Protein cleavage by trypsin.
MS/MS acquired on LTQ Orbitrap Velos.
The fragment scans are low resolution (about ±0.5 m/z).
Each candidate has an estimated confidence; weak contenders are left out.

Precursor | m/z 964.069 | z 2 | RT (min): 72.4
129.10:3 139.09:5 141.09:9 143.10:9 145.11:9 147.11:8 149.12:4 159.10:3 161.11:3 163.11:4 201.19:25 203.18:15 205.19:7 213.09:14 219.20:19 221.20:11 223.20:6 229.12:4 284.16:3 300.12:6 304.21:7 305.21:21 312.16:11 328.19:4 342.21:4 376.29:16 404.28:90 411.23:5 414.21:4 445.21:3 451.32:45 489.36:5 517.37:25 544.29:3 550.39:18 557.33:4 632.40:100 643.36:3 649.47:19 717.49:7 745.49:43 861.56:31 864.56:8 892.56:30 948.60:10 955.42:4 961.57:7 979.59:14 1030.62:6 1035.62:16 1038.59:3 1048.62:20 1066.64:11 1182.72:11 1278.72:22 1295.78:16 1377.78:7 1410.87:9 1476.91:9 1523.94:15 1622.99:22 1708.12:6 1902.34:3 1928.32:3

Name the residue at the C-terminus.
K, lysine.

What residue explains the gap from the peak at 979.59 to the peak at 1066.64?
The distance between the peaks is 87.05, which fits the residue mass of serine (S), 87.03.

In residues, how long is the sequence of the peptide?
12 residues.

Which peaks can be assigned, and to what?
* 451.32 = y1
* 550.39 = y2
* 649.47 = y3
* 861.56 = y5
* 948.60 = y6
* 1035.62 = y7
* 1182.72 = y8
* 1295.78 = y9
* 1410.87 = y10
* 1523.94 = y11
* 404.28 = b1
* 517.37 = b2
* 632.40 = b3
* 745.49 = b4
* 892.56 = b5
* 979.59 = b6
* 1066.64 = b7
* 1278.72 = b9
* 1377.78 = b10
* 1476.91 = b11
* 961.57 = b6-H2O
* 1048.62 = b7-H2O
* 376.29 = a1
* 489.36 = a2
* 717.49 = a4
* 864.56 = a5
* 1038.59 = a7

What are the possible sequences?
[+304.2054]-VIDLFSSPDVVK[+304.2054]
Confidence in the match: very strong, 99%

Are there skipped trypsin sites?
No.

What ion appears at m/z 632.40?
The identity of the m/z 632.40 peak is b3: the first 3 residues (VID), charge 1+.

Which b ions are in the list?
b1, b2, b3, b4, b5, b6, b7, b9, b10 and b11.

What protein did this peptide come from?
Small ribosomal subunit protein uS10 (RPS20B_0, A0A438DIH2), residues 188 to 199 (not unique: other genes encoding it, 3).